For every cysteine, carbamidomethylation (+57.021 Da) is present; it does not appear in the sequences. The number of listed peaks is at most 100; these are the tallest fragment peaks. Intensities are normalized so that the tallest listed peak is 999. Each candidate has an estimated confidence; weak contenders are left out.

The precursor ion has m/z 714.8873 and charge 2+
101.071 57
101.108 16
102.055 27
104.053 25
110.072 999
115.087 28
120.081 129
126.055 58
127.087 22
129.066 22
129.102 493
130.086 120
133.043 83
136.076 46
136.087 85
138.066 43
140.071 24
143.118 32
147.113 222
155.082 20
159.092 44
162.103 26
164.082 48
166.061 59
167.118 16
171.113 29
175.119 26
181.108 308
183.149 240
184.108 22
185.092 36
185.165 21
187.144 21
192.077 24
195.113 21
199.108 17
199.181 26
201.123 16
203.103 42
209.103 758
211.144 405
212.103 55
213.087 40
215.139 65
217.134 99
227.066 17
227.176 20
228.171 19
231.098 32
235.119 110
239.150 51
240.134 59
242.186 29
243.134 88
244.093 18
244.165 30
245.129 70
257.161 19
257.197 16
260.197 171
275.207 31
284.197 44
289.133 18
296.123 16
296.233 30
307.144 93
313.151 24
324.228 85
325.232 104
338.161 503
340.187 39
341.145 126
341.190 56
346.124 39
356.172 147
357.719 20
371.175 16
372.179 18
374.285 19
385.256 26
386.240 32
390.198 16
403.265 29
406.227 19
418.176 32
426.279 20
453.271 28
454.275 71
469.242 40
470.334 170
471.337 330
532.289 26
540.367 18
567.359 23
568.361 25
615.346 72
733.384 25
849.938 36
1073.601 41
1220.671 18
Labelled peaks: 101.071 -> imm. Q | 101.108 -> imm. K | 110.072 -> imm. H | 120.081 -> imm. F | 129.102 -> y1-H2O | 130.086 -> y1-NH3 | 147.113 -> y1 | 171.113 -> TP-CO internal | 181.108 -> a2 | 185.092 -> PD-CO internal | 187.144 -> LT-CO internal | 199.108 -> TP internal | 209.103 -> b2 | 213.087 -> PD internal | 215.139 -> LT internal | 217.134 -> FP-CO internal | 244.093 -> DQ internal | 245.129 -> FP internal | 257.161 -> QK internal | 257.197 -> y2-H2O | 275.207 -> y2 | 338.161 -> b3-H2O | 341.145 -> PDQ internal | 356.172 -> b3 | 385.256 -> y3-H2O | 386.240 -> y3-NH3 | 403.265 -> y3 | 469.242 -> PDQK internal | 615.346 -> y5 | 1073.601 -> y9 | 1220.671 -> y10
Best match: HAFPFLTPDQKK, 99%
Calculated mass: 1427.7561 Da; Error: +2.7 ppm; Matched intensity: 55%; Backbone bonds with an ion: 6 of 11; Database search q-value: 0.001; Precursor neutral mass: 1427.760 Da; Order not shown by the fragments: H1-A2, P4-T7, P8-D9

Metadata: Digestion protease: trypsin. Acquisition details: instrument Q Exactive, fragmentation HCD.